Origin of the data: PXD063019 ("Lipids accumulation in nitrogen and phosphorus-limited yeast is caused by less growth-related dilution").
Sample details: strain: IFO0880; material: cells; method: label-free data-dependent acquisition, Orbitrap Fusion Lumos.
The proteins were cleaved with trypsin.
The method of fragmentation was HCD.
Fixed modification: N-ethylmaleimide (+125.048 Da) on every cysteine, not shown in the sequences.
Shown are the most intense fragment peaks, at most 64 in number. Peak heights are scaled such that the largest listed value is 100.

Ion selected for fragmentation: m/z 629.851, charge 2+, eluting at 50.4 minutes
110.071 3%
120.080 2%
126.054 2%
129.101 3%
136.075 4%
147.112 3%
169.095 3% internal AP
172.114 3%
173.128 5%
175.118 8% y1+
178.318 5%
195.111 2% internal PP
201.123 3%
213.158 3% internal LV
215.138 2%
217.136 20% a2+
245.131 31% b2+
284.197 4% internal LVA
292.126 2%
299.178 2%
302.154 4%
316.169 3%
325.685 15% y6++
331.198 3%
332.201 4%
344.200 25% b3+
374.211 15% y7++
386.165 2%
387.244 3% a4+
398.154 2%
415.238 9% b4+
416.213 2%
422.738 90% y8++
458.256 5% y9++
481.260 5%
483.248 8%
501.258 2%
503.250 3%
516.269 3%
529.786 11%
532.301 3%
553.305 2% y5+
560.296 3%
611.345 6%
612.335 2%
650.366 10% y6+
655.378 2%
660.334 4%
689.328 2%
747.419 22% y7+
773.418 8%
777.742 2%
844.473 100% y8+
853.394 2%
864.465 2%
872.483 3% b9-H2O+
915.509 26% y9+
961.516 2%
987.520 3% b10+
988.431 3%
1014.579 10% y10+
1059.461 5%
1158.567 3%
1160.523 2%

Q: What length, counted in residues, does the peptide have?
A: 12 residues long.

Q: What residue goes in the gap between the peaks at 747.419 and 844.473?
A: The distance between the peaks is 97.054, which fits the residue mass of proline (P), 97.053.

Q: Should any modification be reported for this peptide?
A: No.

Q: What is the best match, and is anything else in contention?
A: MLVAPPPPSPPR
Probability correct: 0.99

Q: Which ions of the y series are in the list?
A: y1, y5, y6, y7, y8, y9 and y10.

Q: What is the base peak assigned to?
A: The peak at m/z 844.473 is the ion y8+, which here means the last 8 residues (PPPPSPPR), charge 1+.

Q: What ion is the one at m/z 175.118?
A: Ion y1+ is the peak at m/z 175.118: the last residue (R), charge 1+.